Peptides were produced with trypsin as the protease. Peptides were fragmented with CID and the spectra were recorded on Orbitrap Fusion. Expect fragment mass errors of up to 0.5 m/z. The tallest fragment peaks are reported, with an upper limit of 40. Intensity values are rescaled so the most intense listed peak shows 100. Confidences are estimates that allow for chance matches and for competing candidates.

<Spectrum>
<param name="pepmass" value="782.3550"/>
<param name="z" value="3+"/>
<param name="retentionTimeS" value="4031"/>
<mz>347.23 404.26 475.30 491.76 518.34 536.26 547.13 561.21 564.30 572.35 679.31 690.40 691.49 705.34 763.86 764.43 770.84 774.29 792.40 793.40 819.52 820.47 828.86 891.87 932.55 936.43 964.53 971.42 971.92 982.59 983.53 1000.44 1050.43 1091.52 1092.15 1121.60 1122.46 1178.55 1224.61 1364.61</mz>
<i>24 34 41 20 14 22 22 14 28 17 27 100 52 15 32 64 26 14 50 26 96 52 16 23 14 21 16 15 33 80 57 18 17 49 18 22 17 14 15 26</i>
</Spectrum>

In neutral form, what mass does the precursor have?
2344.043 Da, which is the difference m/z − 1.00728 multiplied by 3.

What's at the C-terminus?
It is lysine (K).

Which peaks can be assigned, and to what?
ion	m/z
y3	347.23
y4	404.26
y5	475.30
y9^2	491.76
a6	536.26
b12^2	561.21
b6	564.30
b7	679.31
y7	690.40
y7+i	691.49
y14^2	705.34
b16^2	763.86
b8-H2O	774.29
b8	792.40
b8+i	793.40
y8	819.52
y8+i	820.47
y18^2	891.87
b10	936.43
b20^2	971.42
y9	982.59
y9+i	983.53
b11	1050.43
b12	1121.60
b12+i	1122.46
b13	1178.55
y12	1224.61

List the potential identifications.
ASGANYDLGSNAGGQYESQAGSIK
Certainty: secure, 99%
Other candidates: none

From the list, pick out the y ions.
y3, y4, y5, y7, y8, y9, y12, y14 and y18.

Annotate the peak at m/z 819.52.
Peak m/z 819.52 -> y8: the last 8 residues (ESQAGSIK), charge 1+.

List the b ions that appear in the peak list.
b6, b7, b8, b10, b11, b12, b13, b16 and b20.

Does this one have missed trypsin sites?
No.